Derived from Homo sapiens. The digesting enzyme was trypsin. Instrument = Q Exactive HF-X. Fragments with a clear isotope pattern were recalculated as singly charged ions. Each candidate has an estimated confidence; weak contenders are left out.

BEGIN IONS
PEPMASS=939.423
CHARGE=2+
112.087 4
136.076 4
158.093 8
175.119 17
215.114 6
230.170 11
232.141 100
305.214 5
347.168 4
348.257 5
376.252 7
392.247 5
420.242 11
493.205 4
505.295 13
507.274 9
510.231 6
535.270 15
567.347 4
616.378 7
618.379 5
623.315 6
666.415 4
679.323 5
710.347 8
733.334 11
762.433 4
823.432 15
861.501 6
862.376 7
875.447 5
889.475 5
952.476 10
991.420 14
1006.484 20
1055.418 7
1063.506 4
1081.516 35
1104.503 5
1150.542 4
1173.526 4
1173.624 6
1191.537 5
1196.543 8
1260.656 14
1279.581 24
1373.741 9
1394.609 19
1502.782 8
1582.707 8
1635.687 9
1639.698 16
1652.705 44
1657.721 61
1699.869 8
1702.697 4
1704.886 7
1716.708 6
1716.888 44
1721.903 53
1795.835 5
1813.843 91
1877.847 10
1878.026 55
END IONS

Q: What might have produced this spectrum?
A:
- (+304.21)-DDM(+15.99)DEEISIYDGR [confident, 99%]

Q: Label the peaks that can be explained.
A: 112.09 = imm(R-17), 136.08 = imm(Y), 158.09 = y1-17, 175.12 = y1, 215.11 = y2-17, 232.14 = y2, 305.21 = whole tag, 347.17 = y3, 392.25 = a1, 420.24 = b1, 493.21 = y4-17, 507.27 = a2, 510.23 = y4, 535.27 = b2, 623.32 = y5, 710.35 = y6, 733.33 = b4-64, 823.43 = y7, 862.38 = b5-64, 952.48 = y8, 991.42 = b6-64, 1055.42 = b6, 1063.51 = y9-18, 1081.52 = y9, 1104.50 = b7-64, 1191.54 = b8-64, 1196.54 = y10, 1279.58 = y11-64, 1394.61 = y12-64, 1582.71 = b11-64, 1877.85 = parent